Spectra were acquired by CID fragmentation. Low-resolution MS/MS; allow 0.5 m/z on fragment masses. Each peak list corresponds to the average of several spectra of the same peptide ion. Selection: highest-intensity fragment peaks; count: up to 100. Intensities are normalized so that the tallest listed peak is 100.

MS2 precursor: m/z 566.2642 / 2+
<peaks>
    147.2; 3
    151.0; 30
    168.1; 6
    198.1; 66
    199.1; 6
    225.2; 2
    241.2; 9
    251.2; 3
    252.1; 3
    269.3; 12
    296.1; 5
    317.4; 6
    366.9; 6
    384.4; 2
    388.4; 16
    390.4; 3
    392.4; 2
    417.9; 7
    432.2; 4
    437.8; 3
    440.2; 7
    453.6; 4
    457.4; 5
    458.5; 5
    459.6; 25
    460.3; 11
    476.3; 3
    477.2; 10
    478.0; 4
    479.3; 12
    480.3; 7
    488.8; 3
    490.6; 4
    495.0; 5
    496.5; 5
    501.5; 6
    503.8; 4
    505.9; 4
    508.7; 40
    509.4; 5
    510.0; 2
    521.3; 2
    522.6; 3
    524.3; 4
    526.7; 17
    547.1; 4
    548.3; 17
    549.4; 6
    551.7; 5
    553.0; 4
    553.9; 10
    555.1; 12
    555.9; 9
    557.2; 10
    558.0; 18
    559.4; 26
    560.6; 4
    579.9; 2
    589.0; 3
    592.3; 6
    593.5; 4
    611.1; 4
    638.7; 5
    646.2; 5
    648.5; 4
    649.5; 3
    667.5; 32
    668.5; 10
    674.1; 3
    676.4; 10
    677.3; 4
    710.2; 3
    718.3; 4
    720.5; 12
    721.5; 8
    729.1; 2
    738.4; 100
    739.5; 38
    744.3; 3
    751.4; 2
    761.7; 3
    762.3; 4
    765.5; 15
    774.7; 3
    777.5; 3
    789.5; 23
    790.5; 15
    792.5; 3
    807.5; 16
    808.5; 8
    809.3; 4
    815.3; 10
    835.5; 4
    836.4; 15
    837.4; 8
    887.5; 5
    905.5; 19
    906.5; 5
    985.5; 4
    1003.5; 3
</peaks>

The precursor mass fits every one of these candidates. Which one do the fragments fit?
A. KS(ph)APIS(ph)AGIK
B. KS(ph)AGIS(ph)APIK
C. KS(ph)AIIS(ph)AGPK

A
Matched ions (b and y): 13 for A, 9 for B and 9 for C.

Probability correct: 99%
Explained peaks: 738.4: y_8-H3PO4, 198.1: b_2-H3PO4, 739.5: y_8-H3PO4 13C, 667.5: y_7-H3PO4, 559.4: b_5-H2O, 905.5: y_9-H3PO4, 388.4: y_4, 765.5: y_7, 836.4: y_8, 479.3: b_5-H3PO4, 269.3: b_3-H3PO4, 555.1: y_5, 557.2: precursor-H2O++, 815.3: b_7, 837.4: y_8 13C, 317.4: y_3, 296.1: b_2, 646.2: b_6-H3PO4, 457.4: y_5-H3PO4, 887.5: b_9-H3PO4, 906.5: y_9-H3PO4 13C, 560.6: b_5-H2O 13C, 147.2: y_1, 744.3: b_6, 1003.5: y_9